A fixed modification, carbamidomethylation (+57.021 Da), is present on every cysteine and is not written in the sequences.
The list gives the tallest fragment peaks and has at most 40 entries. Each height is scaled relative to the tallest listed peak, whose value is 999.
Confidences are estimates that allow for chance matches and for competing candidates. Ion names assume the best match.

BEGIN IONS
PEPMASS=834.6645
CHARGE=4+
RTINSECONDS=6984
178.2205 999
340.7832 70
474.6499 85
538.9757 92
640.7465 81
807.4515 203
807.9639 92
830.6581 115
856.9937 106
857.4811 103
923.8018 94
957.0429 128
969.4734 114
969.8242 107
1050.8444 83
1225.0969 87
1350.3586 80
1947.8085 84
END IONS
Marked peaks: 807.45 = y13++; 957.04 = y16++; 969.47 = y25+++; 856.99 = y14++; 923.80 = y24+++
Best match: GLQMHGQHDGCMASLVHLAFQIYEALRPR
Estimated confidence: tentative, 60%
Next best: none close
Measured neutral mass: 3334.629 Da

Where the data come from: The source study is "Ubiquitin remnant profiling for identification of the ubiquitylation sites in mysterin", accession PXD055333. The biological material was derived from Homo sapiens. Sample details: strain: HEK293T; material: cells; genotype: mysterin RING finger and RZ finger mutant (H4014N/H4509A) overexpression; extract: K-ε-GG ubiquitin remnant peptide enrichment. Cleaved with trypsin. Which instrument and fragmentation? Orbitrap Fusion Lumos and HCD.